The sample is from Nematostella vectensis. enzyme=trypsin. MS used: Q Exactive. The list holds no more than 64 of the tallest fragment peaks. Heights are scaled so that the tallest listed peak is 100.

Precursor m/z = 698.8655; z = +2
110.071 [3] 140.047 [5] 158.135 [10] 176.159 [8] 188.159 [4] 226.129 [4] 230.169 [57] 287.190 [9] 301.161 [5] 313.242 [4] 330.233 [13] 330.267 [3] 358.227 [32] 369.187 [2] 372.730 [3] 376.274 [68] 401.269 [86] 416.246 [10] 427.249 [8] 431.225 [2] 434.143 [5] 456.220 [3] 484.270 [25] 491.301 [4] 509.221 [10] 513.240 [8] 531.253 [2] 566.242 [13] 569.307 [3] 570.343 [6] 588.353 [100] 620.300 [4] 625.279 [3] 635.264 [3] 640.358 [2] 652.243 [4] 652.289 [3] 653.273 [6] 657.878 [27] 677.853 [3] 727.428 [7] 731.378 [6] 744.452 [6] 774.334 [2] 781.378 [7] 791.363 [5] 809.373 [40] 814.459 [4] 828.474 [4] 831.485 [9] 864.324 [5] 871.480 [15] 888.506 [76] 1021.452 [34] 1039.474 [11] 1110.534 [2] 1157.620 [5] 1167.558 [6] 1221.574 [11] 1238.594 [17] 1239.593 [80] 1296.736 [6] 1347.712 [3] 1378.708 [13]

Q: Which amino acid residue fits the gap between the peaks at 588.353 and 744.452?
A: The residue mass of arginine (R) is 156.101, which matches the gap of 156.099.

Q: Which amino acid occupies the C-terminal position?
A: Residue: lysine (K).

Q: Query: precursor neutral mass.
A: The calculation (m/z − 1.00728) × 2 returns 1395.716 Da.

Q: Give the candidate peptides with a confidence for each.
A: (+229.16)-GAC(+47.98)GSRPDK(+229.16)
Estimated probability: 0.90

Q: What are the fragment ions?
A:
mz,ion
230.17,intact tag
287.19,b1
301.16,int(GSR)
330.23,a2
358.23,b2
369.19,int(RPD)
372.73,y4^2
376.27,y1
416.25,y5^2
456.22,int(SRPD)
491.30,y2
509.22,b3
566.24,b4
570.34,y3-H2O
588.35,y3
625.28,a5
635.26,b5-H2O
653.27,b5
727.43,y4-NH3
744.45,y4
781.38,a6
791.36,b6-H2O
809.37,b6
814.46,y5-NH3
831.49,y5
871.48,y6-NH3
888.51,y6
1021.45,b8
1110.53,y8

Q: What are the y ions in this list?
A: y1, y2, y3, y4, y5, y6 and y8.

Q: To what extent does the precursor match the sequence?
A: The calculated m/z comes out at 698.8664, for an error of -1.3 ppm.